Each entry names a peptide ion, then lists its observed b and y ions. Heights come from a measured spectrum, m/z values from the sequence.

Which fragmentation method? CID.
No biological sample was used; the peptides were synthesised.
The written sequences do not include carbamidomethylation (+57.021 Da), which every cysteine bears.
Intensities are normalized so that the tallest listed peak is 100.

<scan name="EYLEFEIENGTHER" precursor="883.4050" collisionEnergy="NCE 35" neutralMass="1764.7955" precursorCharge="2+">
<moz>293.113 304.162 406.197 441.220 478.233 535.240 542.268 599.290 616.289 680.810 682.308 713.333 731.828 737.352 811.351 818.884 842.375 924.435 955.459 1053.478 1084.502 1167.520 1224.542 1231.570 1325.590 1360.613 1462.649 1473.697 1591.691 1636.760</moz>
<intensity>6.3 5.9 8.6 16.0 0.4 8.2 9.6 30.3 12.9 12.8 7.4 56.5 0.3 37.3 23.3 16.7 100.0 12.6 66.0 13.0 60.7 4.7 2.7 61.1 2.7 21.4 8.8 4.9 7.5 0.5</intensity>
<ann>"b2" "y2" "b3" "y3" "y8^2" "b4" "y4" "y5" "y10^2" "y11^2" "b5" "y6" "b12^2" "y12^2" "b6" "y13^2" "y7" "b7" "y8" "b8" "y9" "b9" "b10" "y10" "b11" "y11" "b12" "y12" "b13" "y13"</ann>
</scan>

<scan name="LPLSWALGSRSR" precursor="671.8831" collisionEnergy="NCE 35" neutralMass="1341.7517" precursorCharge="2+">
<moz>211.144 262.151 324.228 338.198 373.717 411.260 418.252 466.757 505.284 510.273 541.311 562.306 566.815 584.827 597.340 615.341 675.390 746.427 781.461 838.482 925.514 932.506 1019.538 1081.615 1132.622 1168.647 1229.675</moz>
<intensity>13.5 14.8 7.7 3.8 4.6 10.9 3.5 26.0 9.3 31.2 12.9 27.5 19.0 10.4 17.0 100.0 0.9 32.7 7.6 4.8 4.1 18.1 23.1 20.3 7.0 32.9 0.5</intensity>
<ann>"b2" "y2" "b3" "y6^2" "y7^2" "b4" "y3" "y8^2" "y4" "y9^2" "b10^2" "y5" "y10^2" "b11^2" "b5" "y11^2" "y6" "y7" "b7" "b8" "b9" "y8" "y9" "b10" "y10" "b11" "y11"</ann>
</scan>

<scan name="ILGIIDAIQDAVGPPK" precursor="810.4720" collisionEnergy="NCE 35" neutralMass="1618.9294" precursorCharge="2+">
<moz>227.175 244.166 284.197 341.218 397.281 398.240 406.219 497.308 498.280 510.365 555.793 568.345 612.335 625.392 668.877 683.372 696.429 697.388 753.930 809.513 811.431 924.515 937.572 995.552 1052.599 1110.579 1123.636 1222.704 1223.663 1279.726 1336.747 1376.778 1393.769 1473.831 1506.853</moz>
<intensity>0.6 3.4 13.0 53.6 20.5 69.3 0.1 19.4 3.9 10.8 1.4 16.5 2.3 7.5 4.9 30.1 29.8 15.1 2.9 0.1 1.3 36.4 12.6 26.9 8.4 73.4 13.4 47.4 100.0 53.8 1.9 1.4 10.4 0.4 0.1</intensity>
<ann>"b2" "y2" "b3" "y3" "b4" "y4" "y8^2" "y5" "y10^2" "b5" "y11^2" "y6" "y12^2" "b6" "y13^2" "y7" "b7" "y14^2" "y15^2" "b8" "y8" "y9" "b9" "y10" "b10" "y11" "b11" "b12" "y12" "b13" "y13" "b14" "y14" "b15" "y15"</ann>
</scan>

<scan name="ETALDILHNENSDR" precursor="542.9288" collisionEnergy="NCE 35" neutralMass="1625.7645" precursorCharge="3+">
<moz>175.119 189.093 231.098 246.114 290.146 302.135 310.635 367.657 377.178 415.219 436.186 447.240 491.221 492.728 504.261 530.246 549.270 606.784 620.263 643.330 663.326 669.320 698.844 726.834 734.306 756.414 871.365 984.449</moz>
<intensity>1.4 0.1 2.2 1.8 0.7 1.2 0.8 1.7 6.4 1.6 46.7 0.9 12.9 92.8 0.7 1.7 21.4 100.0 2.1 0.8 16.1 0.6 27.4 1.6 6.5 1.3 2.1 0.2</intensity>
<ann>"y1" "y3^2" "b2" "y4^2" "y2" "b3" "y5^2" "y6^2" "y3" "b4" "y7^2" "b8^2" "y4" "y8^2" "b9^2" "b5" "y9^2" "y10^2" "y5" "b6" "y11^2" "b12^2" "y12^2" "b13^2" "y6" "b7" "y7" "y8"</ann>
</scan>

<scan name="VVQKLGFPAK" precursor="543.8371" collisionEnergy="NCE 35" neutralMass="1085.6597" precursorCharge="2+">
<moz>199.144 218.150 260.150 284.694 313.205 315.203 327.203 380.739 435.266 444.769 455.298 462.271 494.303 519.293 568.382 625.403 632.377 760.472 772.472 869.524 888.530 940.561 987.599</moz>
<intensity>22.8 7.2 1.1 0.4 0.5 59.4 30.1 3.9 1.6 49.4 12.4 33.0 68.2 94.3 33.0 14.7 100.0 77.4 38.6 4.5 76.8 23.8 2.8</intensity>
<ann>"b2" "y2" "y5^2" "b5^2" "b6^2" "y3" "b3" "y7^2" "b8^2" "y8^2" "b4" "y4" "y9^2" "y5" "b5" "b6" "y6" "y7" "b7" "b8" "y8" "b9" "y9"</ann>
</scan>

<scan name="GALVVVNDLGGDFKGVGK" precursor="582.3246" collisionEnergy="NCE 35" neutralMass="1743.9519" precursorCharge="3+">
<moz>204.134 242.150 303.203 318.197 341.218 360.224 375.711 404.222 432.732 440.287 488.319 489.274 539.355 546.788 603.809 635.388 653.344 653.398 702.878 721.886 750.414 752.412 768.425 771.420 799.930 807.436 808.954 844.473 864.457 881.509 938.531 977.541 995.552 1110.579</moz>
<intensity>0.1 13.0 0.1 0.3 17.0 0.1 0.4 1.2 0.8 14.2 0.3 0.7 26.7 2.7 11.8 0.5 45.2 45.2 100.0 0.1 0.5 45.9 0.5 0.6 0.2 0.4 8.3 0.3 0.2 0.4 0.4 0.2 0.1 0.1</intensity>
<ann>"y2" "b3" "y3" "y6^2" "b4" "y4" "y7^2" "y8^2" "y9^2" "b5" "y5" "y10^2" "b6" "y11^2" "y12^2" "y6" "y13^2" "b7" "y14^2" "b15^2" "y7" "y15^2" "b8" "b16^2" "b17^2" "y8" "y16^2" "y17^2" "y9" "b9" "b10" "y10" "b11" "b12"</ann>
</scan>

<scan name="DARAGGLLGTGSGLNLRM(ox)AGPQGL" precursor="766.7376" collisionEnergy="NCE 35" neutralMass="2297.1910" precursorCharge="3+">
<moz>236.119 317.182 321.172 343.172 406.225 414.210 414.235 423.219 471.231 471.256 485.259 528.253 528.775 536.782 542.293 557.286 593.324 613.828 621.835 641.337 665.351 670.849 689.329 693.862 727.392 744.385 805.442 811.442 829.438 845.430 878.960 912.490 914.478 914.491 942.989 943.002 958.514 969.511 978.520 991.515 1055.545 1056.543 1056.571 1072.557 1084.055 1113.565 1185.641 1226.649 1242.662 1329.694 1340.692 1386.716 1453.776 1544.785</moz>
<intensity>0.3 0.4 0.1 0.7 0.9 15.4 15.4 0.5 18.3 18.3 0.5 2.6 2.6 1.3 6.6 1.5 1.6 3.4 2.4 1.9 1.7 5.0 6.2 3.7 8.3 3.3 15.4 1.6 1.6 9.8 7.9 2.6 85.8 85.8 100.0 100.0 2.9 1.4 1.5 2.4 13.9 6.9 6.9 4.1 7.9 1.1 0.7 1.3 0.5 0.3 0.3 0.2 0.1 0.1</intensity>
<ann>"b5^2" "y3" "b7^2" "b3" "b9^2" "b4" "y4" "y8^2" "b5" "y5" "b11^2" "b6" "b12^2" "y10^2" "y6" "b13^2" "y11^2" "b14^2" "y12^2" "b7" "y13^2" "b15^2" "y7" "y14^2" "b16^2" "y15^2" "b17^2" "b9" "y17^2" "y8" "b18^2" "b10" "b19^2" "y19^2" "b20^2" "y20^2" "y9" "b11" "y21^2" "b21^2" "b22^2" "b12" "y22^2" "y10" "b23^2" "b13" "y11" "b14" "y12" "y13" "b15" "y14" "b16" "y16"</ann>
</scan>

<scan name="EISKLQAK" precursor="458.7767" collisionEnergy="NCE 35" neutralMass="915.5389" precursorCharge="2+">
<moz>147.113 218.150 230.150 243.134 286.176 294.197 330.166 337.713 346.208 350.205 385.724 394.255 459.293 571.345 587.388 674.420 699.404 770.441 787.504</moz>
<intensity>8.5 20.1 1.4 10.7 3.6 5.3 3.5 29.2 17.0 0.5 2.8 20.7 0.3 3.0 13.9 100.0 3.9 12.2 2.7</intensity>
<ann>"y1" "y2" "y4^2" "b2" "b5^2" "y5^2" "b3" "y6^2" "y3" "b6^2" "b7^2" "y7^2" "y4" "b5" "y5" "y6" "b6" "b7" "y7"</ann>
</scan>

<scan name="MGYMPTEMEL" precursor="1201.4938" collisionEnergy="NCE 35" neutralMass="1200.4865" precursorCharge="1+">
<moz>352.133 392.185 483.173 521.228 580.226 622.275 681.273 719.328 810.316 850.369 941.357 1013.432 1070.399 1070.453</moz>
<intensity>1.0 0.3 1.4 1.5 0.8 1.7 2.3 100.0 22.8 19.5 25.3 6.7 39.6 39.6</intensity>
<ann>"b3" "y3" "b4" "y4" "b5" "y5" "b6" "y6" "b7" "y7" "b8" "y8" "b9" "y9"</ann>
</scan>

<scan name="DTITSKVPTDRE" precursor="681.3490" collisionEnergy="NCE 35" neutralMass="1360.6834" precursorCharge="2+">
<moz>217.082 304.162 330.166 373.208 419.188 421.735 422.730 431.214 466.246 472.258 516.770 518.246 520.236 573.312 607.822 617.289 623.836 646.341 716.357 745.409 842.462 844.452 931.484 943.509 1032.532 1058.536 1145.616 1214.638</moz>
<intensity>1.1 7.4 2.5 0.5 1.1 0.1 1.4 5.3 1.7 0.8 11.7 3.0 1.7 9.8 10.9 100.0 40.0 5.1 39.4 26.4 1.2 14.9 17.7 0.6 13.0 3.9 1.1 1.2</intensity>
<ann>"b2" "y2" "b3" "b7^2" "y3" "b8^2" "y7^2" "b4" "y8^2" "b9^2" "y9^2" "b5" "y4" "y10^2" "b11^2" "y5" "y11^2" "b6" "y6" "b7" "b8" "y7" "y8" "b9" "y9" "b10" "y10" "b11"</ann>
</scan>

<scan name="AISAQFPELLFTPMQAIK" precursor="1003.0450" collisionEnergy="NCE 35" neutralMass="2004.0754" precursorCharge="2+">
<moz>331.234 343.198 459.293 471.256 581.339 590.333 618.325 687.386 694.386 715.377 767.921 788.433 831.950 844.420 867.468 910.984 935.502 957.504 967.526 1048.586 1070.588 1161.670 1217.656 1290.713 1318.704 1387.765 1415.757 1534.834 1546.797 1662.892 1674.856 1733.929 1745.893 1820.962 1858.977</moz>
<intensity>1.2 0.5 1.0 3.3 0.2 1.9 14.3 31.2 2.3 1.0 5.8 30.4 2.1 3.4 6.3 6.1 35.9 13.6 0.5 24.5 16.4 6.3 14.6 3.3 14.1 100.0 0.3 18.6 0.9 2.9 1.8 0.2 1.6 0.4 3.2</intensity>
<ann>"y3" "b4" "y4" "b5" "y10^2" "y5" "b6" "y6" "y12^2" "b7" "y13^2" "y7" "y14^2" "b8" "y15^2" "y16^2" "y8" "b9" "y17^2" "y9" "b10" "y10" "b11" "y11" "b12" "y12" "b13" "y13" "b14" "y14" "b15" "y15" "b16" "y16" "b17"</ann>
</scan>